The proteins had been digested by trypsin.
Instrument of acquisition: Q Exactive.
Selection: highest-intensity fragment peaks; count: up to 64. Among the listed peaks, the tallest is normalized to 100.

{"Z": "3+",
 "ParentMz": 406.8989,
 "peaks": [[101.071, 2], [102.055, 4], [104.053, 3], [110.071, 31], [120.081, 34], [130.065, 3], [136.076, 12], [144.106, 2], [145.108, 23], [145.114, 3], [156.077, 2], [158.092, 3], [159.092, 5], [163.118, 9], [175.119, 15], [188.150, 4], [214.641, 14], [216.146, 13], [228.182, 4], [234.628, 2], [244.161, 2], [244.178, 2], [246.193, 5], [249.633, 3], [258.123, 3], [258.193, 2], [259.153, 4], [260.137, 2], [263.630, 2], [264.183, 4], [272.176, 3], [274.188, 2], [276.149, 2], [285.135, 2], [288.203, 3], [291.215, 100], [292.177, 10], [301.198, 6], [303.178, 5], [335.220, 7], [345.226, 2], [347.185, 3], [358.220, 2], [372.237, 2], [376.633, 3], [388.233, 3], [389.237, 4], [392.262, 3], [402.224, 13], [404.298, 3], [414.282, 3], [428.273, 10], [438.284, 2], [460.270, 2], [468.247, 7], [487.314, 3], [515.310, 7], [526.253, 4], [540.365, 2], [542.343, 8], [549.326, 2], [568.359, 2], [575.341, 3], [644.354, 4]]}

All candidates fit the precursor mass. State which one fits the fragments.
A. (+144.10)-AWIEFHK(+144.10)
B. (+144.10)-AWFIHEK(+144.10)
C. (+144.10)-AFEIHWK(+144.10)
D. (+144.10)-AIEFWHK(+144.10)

(A)
Matched b and y ions: 8 for A, 3 for B, 2 for C and 4 for D.

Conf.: very high
Explained peaks:
ion	m/z
imm E	102.055
imm H	110.071
imm F	120.081
cleaved tag	145.108
imm W	159.092
a1	188.150
y2(2+)	214.641
b1	216.146
y1-NH3	274.188
internal-FH	285.135
y1	291.215
b2	402.224
y2	428.273
a3	487.314
b3	515.310
y3	575.341
b4	644.354